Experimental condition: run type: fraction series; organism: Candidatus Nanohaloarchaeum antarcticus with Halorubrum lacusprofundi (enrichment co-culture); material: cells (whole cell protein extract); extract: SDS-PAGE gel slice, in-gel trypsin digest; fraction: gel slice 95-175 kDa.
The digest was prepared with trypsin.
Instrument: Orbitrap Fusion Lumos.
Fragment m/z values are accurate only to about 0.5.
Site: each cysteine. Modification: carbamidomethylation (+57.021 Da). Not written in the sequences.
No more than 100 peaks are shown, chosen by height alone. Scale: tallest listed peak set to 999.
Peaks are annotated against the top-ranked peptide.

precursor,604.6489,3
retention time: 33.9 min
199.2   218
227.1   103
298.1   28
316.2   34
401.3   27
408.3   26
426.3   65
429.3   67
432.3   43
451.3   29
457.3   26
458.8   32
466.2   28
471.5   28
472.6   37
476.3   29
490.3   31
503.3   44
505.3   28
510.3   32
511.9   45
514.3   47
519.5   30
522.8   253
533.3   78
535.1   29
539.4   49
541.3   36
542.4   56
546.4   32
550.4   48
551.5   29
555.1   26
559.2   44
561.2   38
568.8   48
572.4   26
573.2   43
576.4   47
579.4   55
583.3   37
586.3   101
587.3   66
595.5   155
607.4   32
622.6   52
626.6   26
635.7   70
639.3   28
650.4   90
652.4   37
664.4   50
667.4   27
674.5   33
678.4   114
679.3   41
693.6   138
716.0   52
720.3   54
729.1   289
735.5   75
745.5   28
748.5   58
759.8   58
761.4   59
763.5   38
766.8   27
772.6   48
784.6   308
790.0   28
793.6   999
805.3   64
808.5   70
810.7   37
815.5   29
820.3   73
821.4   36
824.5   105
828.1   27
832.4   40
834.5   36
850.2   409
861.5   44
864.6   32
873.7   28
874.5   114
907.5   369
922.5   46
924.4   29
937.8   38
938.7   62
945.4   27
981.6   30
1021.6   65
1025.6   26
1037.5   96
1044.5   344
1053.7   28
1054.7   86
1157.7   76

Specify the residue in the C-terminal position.
Arginine, i.e. R.

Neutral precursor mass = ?
Multiplying (m/z − 1.00728) by 3 gives a neutral mass of 1810.925 Da.

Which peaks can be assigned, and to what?
- y4+, 432.3
- y5+, 533.3
- y6+, 664.4
- y7+, 735.5
- y9+, 907.5
- y10+, 1044.5
- y10++, 522.8
- y11+, 1157.7
- y13++, 693.6
- y14++, 729.1
- y15++, 793.6
- y16++, 850.2
- b2+, 227.1
- y15-H2O++, 784.6
- a2+, 199.2

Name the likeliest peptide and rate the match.
LLEADLLHGDAMTVTGR
Probability: 99%